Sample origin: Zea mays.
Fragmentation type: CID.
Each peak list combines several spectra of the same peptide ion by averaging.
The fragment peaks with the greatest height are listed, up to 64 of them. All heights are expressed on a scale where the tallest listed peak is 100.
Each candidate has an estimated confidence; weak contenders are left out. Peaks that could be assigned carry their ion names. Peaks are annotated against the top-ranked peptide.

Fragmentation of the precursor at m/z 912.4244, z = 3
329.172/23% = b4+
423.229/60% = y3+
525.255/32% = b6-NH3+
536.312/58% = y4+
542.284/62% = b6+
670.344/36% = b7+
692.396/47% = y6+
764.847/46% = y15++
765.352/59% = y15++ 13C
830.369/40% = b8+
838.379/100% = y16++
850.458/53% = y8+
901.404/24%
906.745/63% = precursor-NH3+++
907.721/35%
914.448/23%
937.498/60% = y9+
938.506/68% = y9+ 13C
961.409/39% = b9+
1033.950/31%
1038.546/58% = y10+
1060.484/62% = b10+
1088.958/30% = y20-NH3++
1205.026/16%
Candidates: {"GTAVNVQC[+57.0215]MVFGN[+0.9840]M[+15.9949]GNTSGTGVLFTR": "55%", "GTAVNVQC[+57.0215]MVFGNM[+15.9949]GN[+0.9840]TSGTGVLFTR": "40%"}
The peaks do not settle the modification site.